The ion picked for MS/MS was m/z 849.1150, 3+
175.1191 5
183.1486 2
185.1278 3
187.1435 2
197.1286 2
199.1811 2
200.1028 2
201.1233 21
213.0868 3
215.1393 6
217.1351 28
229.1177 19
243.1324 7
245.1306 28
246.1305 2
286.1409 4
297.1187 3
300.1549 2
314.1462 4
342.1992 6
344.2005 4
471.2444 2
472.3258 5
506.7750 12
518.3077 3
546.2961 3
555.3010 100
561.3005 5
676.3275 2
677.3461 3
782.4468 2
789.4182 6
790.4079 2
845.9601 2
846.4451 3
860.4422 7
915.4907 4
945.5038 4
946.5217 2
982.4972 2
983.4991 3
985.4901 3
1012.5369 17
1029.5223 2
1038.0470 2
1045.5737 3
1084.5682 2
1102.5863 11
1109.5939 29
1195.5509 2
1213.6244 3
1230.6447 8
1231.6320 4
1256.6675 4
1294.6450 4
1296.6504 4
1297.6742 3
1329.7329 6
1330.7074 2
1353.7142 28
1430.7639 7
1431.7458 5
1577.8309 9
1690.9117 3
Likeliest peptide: DLLEANAQIFTVQGK(+57.02)ALDEVASR 0.75
Neutral mass: 2544.323 Da
Peak annotations: 175.1191 y1, 201.1233 a2, 229.1177 b2, 300.1549 internal ALD, 314.1462 internal NAQ, 342.1992 b3, 471.2444 b4, 561.3005 y5, 676.3275 y6, 789.4182 y7, 845.9601 y15++, 860.4422 y8, 945.5038 y17++, 1038.0470 y19++, 1045.5737 y9, 1084.5682 y10-H2O, 1102.5863 y10, 1213.6244 y11-NH3, 1230.6447 y11, 1297.6742 b12-H2O, 1430.7639 y13, 1577.8309 y14, 1690.9117 y15

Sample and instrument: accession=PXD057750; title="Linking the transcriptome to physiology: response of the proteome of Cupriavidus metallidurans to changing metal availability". Origin (species): Cupriavidus metallidurans CH34. Conditions of this sample: medium: Tris-buffered mineral salt medium with sodium gluconate. Digested with trypsin. Note that the data were acquired on Orbitrap Exploris 480 with HCD fragmentation.